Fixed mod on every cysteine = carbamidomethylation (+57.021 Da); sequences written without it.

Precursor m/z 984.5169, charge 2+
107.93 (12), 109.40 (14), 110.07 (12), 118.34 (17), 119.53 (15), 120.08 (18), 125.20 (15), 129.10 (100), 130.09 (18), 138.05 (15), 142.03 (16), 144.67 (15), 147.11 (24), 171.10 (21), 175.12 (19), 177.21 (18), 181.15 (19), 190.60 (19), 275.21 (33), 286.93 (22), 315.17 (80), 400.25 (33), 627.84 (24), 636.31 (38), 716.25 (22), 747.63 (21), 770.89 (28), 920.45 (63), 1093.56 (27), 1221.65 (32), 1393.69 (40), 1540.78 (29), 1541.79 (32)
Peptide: ISGGIFGDKASAQAENFKK (probable)
Mods: none; Elemental formula: C87H138N24O28; Monoisotopic mass: 1967.0112 Da; Share of listed intensity explained: 51%; Backbone bonds with an ion: 7 of 18; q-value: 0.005; Precursor neutral mass: 1967.019 Da
Fragment annotation: 120.08 = Imm-F; 129.10 = y1-H2O; 130.09 = y1-NH3; 147.11 = y1; 275.21 = y2; 315.17 = b4; 770.89 = y14^2; 1093.56 = y10; 1221.65 = y11; 1393.69 = y13; 1540.78 = y14; 1541.79 = y14+i

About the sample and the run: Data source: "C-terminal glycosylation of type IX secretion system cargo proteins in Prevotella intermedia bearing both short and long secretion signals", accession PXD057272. The sample was taken from Prevotella intermedia ATCC 25611 = DSM 20706. Experimental condition: strain: ATCC 25611; medium: brain-heart infusion and tryptic soy broth with hemin, vitamin K and cysteine; time: 24 h growth. Digestion was done with trypsin. Instrument of acquisition: Orbitrap Fusion Lumos.